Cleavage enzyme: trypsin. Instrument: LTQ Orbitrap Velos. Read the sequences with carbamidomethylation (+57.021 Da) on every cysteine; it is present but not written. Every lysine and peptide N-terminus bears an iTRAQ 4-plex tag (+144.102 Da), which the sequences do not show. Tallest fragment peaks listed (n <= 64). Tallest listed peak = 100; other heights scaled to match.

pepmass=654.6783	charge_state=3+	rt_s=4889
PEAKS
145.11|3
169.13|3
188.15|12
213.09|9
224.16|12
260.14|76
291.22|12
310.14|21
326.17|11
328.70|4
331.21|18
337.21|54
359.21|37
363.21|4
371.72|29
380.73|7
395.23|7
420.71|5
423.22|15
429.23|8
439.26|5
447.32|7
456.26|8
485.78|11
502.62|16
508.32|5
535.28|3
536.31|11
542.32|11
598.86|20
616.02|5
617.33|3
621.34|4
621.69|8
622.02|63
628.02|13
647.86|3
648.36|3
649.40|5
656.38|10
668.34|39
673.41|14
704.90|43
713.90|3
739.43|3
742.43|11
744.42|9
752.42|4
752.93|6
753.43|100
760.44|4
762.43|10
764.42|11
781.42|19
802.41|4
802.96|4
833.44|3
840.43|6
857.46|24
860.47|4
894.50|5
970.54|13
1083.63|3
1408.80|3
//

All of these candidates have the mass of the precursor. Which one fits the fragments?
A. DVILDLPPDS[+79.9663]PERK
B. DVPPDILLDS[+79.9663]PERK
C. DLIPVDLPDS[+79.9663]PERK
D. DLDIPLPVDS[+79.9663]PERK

B: DVPPDILLDS[+79.9663]PERK.

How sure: firm
What each peak is: tag ion 145.11; int. PD 213.09; y2²⁺ 224.16; b1 260.14; y1 291.22; int. PPD 310.14; int. PDI 326.17; y4-NH3²⁺ 328.70; a2 331.21; y4²⁺ 337.21; b2 359.21; y5-H3PO4²⁺ 371.72; y5²⁺ 420.71; int. PPDI 423.22; y6-H3PO4²⁺ 429.23; int. PDIL 439.26; y2 447.32; b3 456.26; y7-H3PO4²⁺ 485.78; y12³⁺ 535.28; int. PPDIL 536.31; y8-H3PO4²⁺ 542.32; y9-H3PO4²⁺ 598.86; prec-H3PO4³⁺ 622.02; int. PPDILL 649.40; b5 668.34; y4 673.41; y11-H3PO4²⁺ 704.90; y5-H3PO4 742.43; y12-H3PO4²⁺ 753.43; b6 781.42; y12²⁺ 802.41; y13-H3PO4²⁺ 802.96; y6-H3PO4 857.46; b7 894.50; y7-H3PO4 970.54; y8-H3PO4 1083.63; y11-H3PO4 1408.80